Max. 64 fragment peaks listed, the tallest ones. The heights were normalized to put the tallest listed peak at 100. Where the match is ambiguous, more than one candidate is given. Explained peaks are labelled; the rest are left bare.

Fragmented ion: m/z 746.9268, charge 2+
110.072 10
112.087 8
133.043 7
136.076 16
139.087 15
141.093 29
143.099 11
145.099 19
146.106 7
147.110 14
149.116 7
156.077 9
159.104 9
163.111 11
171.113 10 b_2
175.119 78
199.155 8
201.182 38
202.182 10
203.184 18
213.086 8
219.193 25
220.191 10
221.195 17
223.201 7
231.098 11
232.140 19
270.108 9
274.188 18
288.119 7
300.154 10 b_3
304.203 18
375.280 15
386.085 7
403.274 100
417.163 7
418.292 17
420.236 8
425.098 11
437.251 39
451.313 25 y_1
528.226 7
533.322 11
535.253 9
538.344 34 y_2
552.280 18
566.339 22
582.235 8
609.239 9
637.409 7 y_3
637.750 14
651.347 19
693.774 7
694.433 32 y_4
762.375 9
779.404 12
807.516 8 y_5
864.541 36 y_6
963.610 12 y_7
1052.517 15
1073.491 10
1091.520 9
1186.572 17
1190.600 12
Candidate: LGETEVGLGVSK(itraq8) (very high, 99%)
Calculated mass: 1491.8451 Da
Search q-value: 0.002
Source protein: Uncharacterized protein (C7M84_024389, A0A3R7MPE8)
Residues: 149-160

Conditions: The sample under study is from Penaeus vannamei. The sample: material: hepatopancreas; treatment: white spot syndrome virus infection; time: 12 h post infection. Digestion of the proteins employed trypsin. Instrument used: Q Exactive HF.